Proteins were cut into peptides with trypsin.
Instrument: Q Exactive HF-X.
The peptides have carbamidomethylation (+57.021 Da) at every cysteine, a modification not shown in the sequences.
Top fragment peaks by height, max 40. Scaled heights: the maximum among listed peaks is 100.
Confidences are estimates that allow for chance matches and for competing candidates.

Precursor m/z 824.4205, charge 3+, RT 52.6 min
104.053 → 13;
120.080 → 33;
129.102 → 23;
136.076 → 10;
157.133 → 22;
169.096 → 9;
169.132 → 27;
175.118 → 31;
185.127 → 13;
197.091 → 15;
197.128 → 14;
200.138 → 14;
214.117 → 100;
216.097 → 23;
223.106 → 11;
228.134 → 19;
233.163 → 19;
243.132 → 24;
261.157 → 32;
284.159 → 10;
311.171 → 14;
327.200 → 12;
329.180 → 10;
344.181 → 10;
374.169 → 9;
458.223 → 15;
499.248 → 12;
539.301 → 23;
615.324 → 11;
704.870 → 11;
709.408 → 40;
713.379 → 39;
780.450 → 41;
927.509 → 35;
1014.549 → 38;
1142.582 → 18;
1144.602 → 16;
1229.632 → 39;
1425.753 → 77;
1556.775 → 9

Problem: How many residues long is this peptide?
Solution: 22 residues in total.

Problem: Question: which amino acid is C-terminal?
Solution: Arginine (R)

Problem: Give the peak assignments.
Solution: 175.118 -> y1 +R, 539.301 -> y4 +NIH, 709.408 -> y6 +GL, 780.450 -> y7 +A, 927.509 -> y8 +F, 1014.549 -> y9 +S, 1229.632 -> y11 +SQ, 615.324 -> y11^2+, 1425.753 -> y13 +PV, 713.379 -> y13^2+, 1556.775 -> y14 +M, 214.117 -> b2 +VN, 327.200 -> b3 +I, 704.870 -> y13-NH3^2+, 197.091 -> b2-NH3, 169.132 -> int PV-CO, 197.128 -> int PV, 200.138 -> int NI-CO, 216.097 -> int NT, 228.134 -> int NI, 243.132 -> int LE, 284.159 -> int PVS, 311.171 -> int INT-H2O, 329.180 -> int INT, 344.181 -> int TLE, 458.223 -> int NTLE, 499.248 -> int PVSQS, 104.053 -> M immonium, 120.080 -> F immonium

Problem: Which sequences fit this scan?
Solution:
* VNINTLEMMPVSQSFAGLNIHR, confident, 99%